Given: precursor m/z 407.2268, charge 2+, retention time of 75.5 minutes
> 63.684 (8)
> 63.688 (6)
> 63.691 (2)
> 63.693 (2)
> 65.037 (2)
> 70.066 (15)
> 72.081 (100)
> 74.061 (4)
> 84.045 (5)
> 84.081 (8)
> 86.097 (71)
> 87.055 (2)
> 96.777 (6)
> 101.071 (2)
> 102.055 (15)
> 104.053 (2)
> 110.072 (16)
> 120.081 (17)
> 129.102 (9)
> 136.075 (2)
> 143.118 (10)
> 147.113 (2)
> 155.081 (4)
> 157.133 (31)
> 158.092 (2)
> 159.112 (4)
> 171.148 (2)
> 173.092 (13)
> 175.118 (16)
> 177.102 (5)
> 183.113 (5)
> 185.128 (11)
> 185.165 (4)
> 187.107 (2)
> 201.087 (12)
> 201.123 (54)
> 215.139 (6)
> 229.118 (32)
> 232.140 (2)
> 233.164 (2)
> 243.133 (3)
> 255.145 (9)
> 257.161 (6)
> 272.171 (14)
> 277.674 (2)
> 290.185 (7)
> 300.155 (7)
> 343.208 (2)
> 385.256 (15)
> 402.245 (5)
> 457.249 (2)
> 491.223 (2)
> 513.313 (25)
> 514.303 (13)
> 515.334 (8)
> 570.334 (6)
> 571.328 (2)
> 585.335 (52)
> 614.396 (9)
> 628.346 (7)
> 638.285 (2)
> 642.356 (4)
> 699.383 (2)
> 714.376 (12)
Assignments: 175.118 -> y1+ | 272.171 -> y2+ | 385.256 -> y3+ | 514.303 -> y4+ | 585.335 -> y5+ | 714.376 -> y6+ | 229.118 -> b2+ | 300.155 -> b3+ | 158.092 -> y1-NH3+ | 255.145 -> y2-NH3+ | 201.123 -> a2+ | 173.092 -> int(EA-CO) | 201.087 -> int(EA) | 215.139 -> int(EL-CO) | 243.133 -> int(EL) | 70.066 -> P immonium | 72.081 -> V immonium | 84.045 -> E-H2O immonium | 86.097 -> L/I immonium | 102.055 -> E immonium
Ranking:
#1 VEAELPR [99%]
Modifications: none | Calculated monoisotopic mass: 812.4392 Da | Mass error: -0.2 ppm | Share of listed intensity explained: 64% | Measured neutral mass: 812.439 Da | Order not shown by the fragments: none

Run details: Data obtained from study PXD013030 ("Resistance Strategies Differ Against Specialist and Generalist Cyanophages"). Experimental condition: organism: Synechococcus; treatment: cyanophage infection. Proteolytic enzyme: trypsin. Peptides were fragmented with HCD and the spectra were recorded on Q Exactive.